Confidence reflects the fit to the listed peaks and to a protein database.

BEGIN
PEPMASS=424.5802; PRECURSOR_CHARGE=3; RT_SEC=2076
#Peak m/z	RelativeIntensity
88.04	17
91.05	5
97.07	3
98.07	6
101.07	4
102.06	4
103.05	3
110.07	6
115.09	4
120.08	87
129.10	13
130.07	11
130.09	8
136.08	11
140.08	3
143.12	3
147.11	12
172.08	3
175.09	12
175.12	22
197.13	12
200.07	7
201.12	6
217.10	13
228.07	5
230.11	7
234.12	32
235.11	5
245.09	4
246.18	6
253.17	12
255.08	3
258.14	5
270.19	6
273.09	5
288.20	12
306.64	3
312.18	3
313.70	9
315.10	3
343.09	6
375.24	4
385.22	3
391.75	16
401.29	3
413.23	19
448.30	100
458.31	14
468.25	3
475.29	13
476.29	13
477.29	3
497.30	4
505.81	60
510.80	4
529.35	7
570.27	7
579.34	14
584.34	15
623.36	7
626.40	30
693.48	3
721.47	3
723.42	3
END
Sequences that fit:
1. NFDLRPAGIIR (0.99)
Mods: none | Molecular formula: C57H94N18O15 | Calculated mass: 1270.7146 Da | Error: +3.3 ppm | Intensity explained: 59% | Backbone bonds with an ion: 10 of 10 | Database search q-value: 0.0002 | Source protein: S-adenosylmethionine synthase (metK, B0MHW8) | Position in protein: 355-365 | Protein's organism: Anaerostipes caccae | Neutral mass: 1270.719 Da
Peak assignments: 88.04 -> imm(D), 120.08 -> imm(F), 175.12 -> y1, 234.12 -> a2, 245.09 -> b2-NH3, 270.19 -> y2-H2O, 288.20 -> y2, 313.70 -> y6^2, 385.22 -> internal DLR, 391.75 -> y7^2, 401.29 -> y3, 448.30 -> y8^2, 458.31 -> y4, 497.30 -> y9-NH3^2, 505.81 -> y9^2, 529.35 -> y5, 579.34 -> y10^2, 626.40 -> y6

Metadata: The study's record names Anaerostipes caccae and Pseudoramibacter alactolyticus. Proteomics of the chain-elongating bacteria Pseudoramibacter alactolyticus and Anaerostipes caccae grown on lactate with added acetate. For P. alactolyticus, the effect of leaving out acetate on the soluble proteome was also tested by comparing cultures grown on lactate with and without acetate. Conditions of this sample: material: cells; time: mid-exponential phase. The proteins were cleaved with trypsin. Instrument: Q Exactive (fragmentation by HCD).